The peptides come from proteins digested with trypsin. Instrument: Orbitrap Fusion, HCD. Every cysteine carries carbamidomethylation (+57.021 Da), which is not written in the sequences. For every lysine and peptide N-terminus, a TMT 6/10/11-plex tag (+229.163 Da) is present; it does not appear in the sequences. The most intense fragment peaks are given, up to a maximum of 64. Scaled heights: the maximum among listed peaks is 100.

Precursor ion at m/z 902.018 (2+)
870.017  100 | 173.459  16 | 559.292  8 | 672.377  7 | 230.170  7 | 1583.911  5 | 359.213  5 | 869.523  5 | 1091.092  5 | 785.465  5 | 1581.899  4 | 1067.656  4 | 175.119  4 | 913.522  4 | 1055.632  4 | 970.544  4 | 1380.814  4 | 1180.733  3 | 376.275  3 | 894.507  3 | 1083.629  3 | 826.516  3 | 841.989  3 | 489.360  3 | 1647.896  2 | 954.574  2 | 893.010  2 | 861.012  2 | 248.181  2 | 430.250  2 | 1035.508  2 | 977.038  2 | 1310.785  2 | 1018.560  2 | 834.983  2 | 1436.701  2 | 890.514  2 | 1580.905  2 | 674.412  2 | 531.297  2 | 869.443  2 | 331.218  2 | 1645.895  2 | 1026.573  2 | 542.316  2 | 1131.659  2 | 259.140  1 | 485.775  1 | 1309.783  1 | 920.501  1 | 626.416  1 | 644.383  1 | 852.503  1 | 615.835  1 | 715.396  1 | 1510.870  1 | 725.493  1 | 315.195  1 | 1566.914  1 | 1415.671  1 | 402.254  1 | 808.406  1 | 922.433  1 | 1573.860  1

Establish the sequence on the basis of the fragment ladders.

The neutral mass is 1802.021 Da for the 2+ precursor at m/z 902.018.

y series, C-terminal end first, starting from the mass of water plus a proton (19.018):
y1 175.119: +156.101 = R
y? 890.514: +715.395 = residues not identified by this step
y? 1131.659: +241.145 = a gap, perhaps L/I + Q
From the end of the y ladder to the whole peptide (MH+): 671.37 = residues not identified by this step

We read the b series from the N-terminus, starting from a proton (1.007):
b1 359.213: +358.206 = E with the terminal +229.16
b2 430.250: +71.037 = A
b3 559.292: +129.042 = E
b4 672.377: +113.085 = L/I
b5 785.465: +113.088 = L/I
b6 913.522: +128.057 = Q
b7 970.544: +57.022 = G
b8 1083.629: +113.085 = L/I

Joining the ladders at b 1083.629 and y 175.119: 545.29 = residues not identified by this step

From these steps alone: EAELLQGL[545.29 Da]R. Mass does not tell L from I, so L stands for either.

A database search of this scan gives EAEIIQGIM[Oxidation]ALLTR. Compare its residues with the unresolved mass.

- M[Oxidation]ALLT: calculated 545.288, observed 545.29
The whole peptide comes to 1802.017 Da, against 1802.021 measured.

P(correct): 0.99
Peaks accounted for: y_1 = 175.12, intact tag = 230.17, y_2-NH3 = 259.14, a_1 = 331.22, b_1 = 359.21, a_2 = 402.25, b_2 = 430.25, a_3 = 531.30, b_3 = 559.29, a_4 = 644.38, b_4 = 672.38, b_5 = 785.47, y_8-CH4SO = 826.52, precursor-CH4SO^2 = 870.02, y_8 = 890.51, precursor-H2O^2 = 893.01, b_6 = 913.52, y_9-CH4SO = 954.57, b_7 = 970.54, a_8 = 1055.63, y_10-CH4SO = 1067.66, b_8 = 1083.63, y_10 = 1131.66, y_12-CH4SO = 1309.78, y_12-CH4SO 13C = 1310.79, y_13-CH4SO = 1380.81